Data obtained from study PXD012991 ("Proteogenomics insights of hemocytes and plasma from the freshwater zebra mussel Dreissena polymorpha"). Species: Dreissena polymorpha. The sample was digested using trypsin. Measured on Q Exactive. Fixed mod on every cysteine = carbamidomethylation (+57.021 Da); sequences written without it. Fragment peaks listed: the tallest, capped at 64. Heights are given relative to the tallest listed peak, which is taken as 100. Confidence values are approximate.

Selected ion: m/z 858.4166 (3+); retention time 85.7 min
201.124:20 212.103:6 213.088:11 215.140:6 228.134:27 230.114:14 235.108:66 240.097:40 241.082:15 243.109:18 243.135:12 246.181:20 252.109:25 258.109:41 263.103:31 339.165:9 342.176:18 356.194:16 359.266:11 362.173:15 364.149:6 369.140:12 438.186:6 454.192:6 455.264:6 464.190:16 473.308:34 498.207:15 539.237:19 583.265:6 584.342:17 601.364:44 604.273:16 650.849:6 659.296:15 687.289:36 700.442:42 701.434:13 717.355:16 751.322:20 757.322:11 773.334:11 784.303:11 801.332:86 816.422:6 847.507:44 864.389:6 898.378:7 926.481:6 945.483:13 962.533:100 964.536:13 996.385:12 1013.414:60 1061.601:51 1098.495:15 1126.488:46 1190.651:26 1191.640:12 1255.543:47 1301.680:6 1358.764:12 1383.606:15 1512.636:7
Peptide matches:
  DFTWHNPDLEQEVDFVQNIVK [0.99]
Chemical formula: C117H169N29O37
Error: +1.8 ppm
Share of listed intensity explained: 85%
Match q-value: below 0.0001
Organism: Dreissena polymorpha
Precursor neutral mass: 2572.228 Da
Residues the ladder does not order: D1-F2, W4-H5, V20-K21
Ion assignments:
201.124 20 n/a
212.103 6 NP internal
213.088 11 PD internal
215.140 6 LE-CO internal
228.134 27 VQ internal
230.114 14 EQ-CO internal
235.108 66 a2+
240.097 40 EQ-H2O internal
241.082 15 n/a
243.109 18 QN internal
243.135 12 LE internal
246.181 20 y2+
252.109 25 HN internal
258.109 41 EQ internal
263.103 31 b2+
339.165 9 n/a
342.176 18 VQN internal
356.194 16 QNI internal
359.266 11 y3+
362.173 15 VDF internal
364.149 6 b3+
369.140 12 n/a
438.186 6 WHN internal
454.192 6 n/a
455.264 6 VQNI internal
464.190 16 HNPD internal
473.308 34 y4+
498.207 15 b8-H2O++
539.237 19 TWHN internal
583.265 6 n/a
584.342 17 y5-NH3+
601.364 44 y5+
604.273 16 n/a
650.849 6 y11-H2O++
659.296 15 a5+
687.289 36 b5+
700.442 42 y6+
701.434 13 n/a
717.355 16 n/a
751.322 20 n/a
757.322 11 n/a
773.334 11 a6+
784.303 11 b6-NH3+
801.332 86 b6+
816.422 6 n/a
847.507 44 y7+
864.389 6 n/a
898.378 7 b7+
926.481 6 n/a
945.483 13 n/a
962.533 100 y8+
964.536 13 n/a
996.385 12 b8-NH3+
1013.414 60 b8+
1061.601 51 y9+
1098.495 15 a9+
1126.488 46 b9+
1190.651 26 y10+
1191.640 12 n/a
1255.543 47 b10+
1301.680 6 y11-NH3+
1358.764 12 n/a
1383.606 15 b11+
1512.636 7 b12+